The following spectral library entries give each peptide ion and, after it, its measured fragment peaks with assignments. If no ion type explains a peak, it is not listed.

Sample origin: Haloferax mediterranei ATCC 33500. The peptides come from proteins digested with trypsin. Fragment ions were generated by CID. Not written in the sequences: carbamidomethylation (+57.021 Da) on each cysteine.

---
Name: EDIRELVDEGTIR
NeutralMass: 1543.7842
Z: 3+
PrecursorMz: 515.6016
mzs: [72.08, 84.04, 86.10, 88.04, 102.05, 215.10, 217.08, 245.08, 286.15, 378.70, 389.25, 428.23, 446.27, 496.25, 575.32, 594.31, 620.80, 625.29, 690.34, 708.38, 738.38, 756.39, 789.41, 837.44]
intensities: [100, 20, 67, 13, 54, 21, 20, 29, 22, 11, 20, 16, 35, 11, 13, 18, 9, 27, 42, 9, 29, 12, 18, 8]
ion: ["Imm-V", "Imm-E-H2O", "Imm-L/I", "Imm-D", "a(1)+", "int. VD", "a(2)+", "b(2)+", "int. RE", "b(6)++", "y(3)+", "b(7)++", "y(4)+", "b(4)-H2O+", "y(5)+", "y(10)++", "b(11)-NH3++", "b(5)-H2O+", "y(6)+", "y(12)++", "b(6)-H2O+", "b(6)+", "y(7)+", "b(7)-H2O+"]
Conf.: high, 99%

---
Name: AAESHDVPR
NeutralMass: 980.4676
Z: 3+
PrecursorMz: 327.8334
mzs: [70.06, 110.07, 115.09, 143.08, 217.08, 253.09, 255.14, 272.17, 312.16, 340.12, 355.68, 371.24, 411.20, 420.20, 425.18, 446.72, 455.72, 623.31, 710.36]
intensities: [82, 99, 44, 46, 10, 31, 7, 52, 51, 17, 23, 4, 38, 84, 5, 41, 100, 4, 6]
ion: ["Imm-P", "Imm-H", "a(2)+", "b(2)+", "int. ES", "int. HD", "y(2)-NH3+", "y(2)+", "y(5)++", "int. SHD", "y(6)++", "y(3)+", "y(7)-H2O++", "y(7)++", "int. AESH", "y(8)-H2O++", "y(8)++", "y(5)+", "y(6)+"]
Conf.: fairly high, 90%

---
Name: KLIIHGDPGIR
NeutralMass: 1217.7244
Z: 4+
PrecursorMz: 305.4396
mzs: [70.06, 84.08, 86.10, 101.11, 110.07, 158.09, 175.12, 221.64, 225.16, 242.18, 288.20, 345.23, 380.73, 389.24, 421.25, 423.20, 424.27, 777.45]
intensities: [100, 25, 26, 4, 8, 8, 51, 6, 4, 7, 28, 32, 14, 54, 2, 5, 8, 2]
ion: ["Imm-P", "Imm-K-NH3", "Imm-L/I", "a(1)+", "Imm-H", "y(1)-NH3+", "y(1)+", "y(4)++", "b(2)-NH3+", "b(2)+", "y(2)+", "y(3)+", "b(7)-NH3++", "b(7)++", "int. IIHG", "int. IHGD", "y(4)-H2O+", "b(7)+"]
Conf.: high, 99%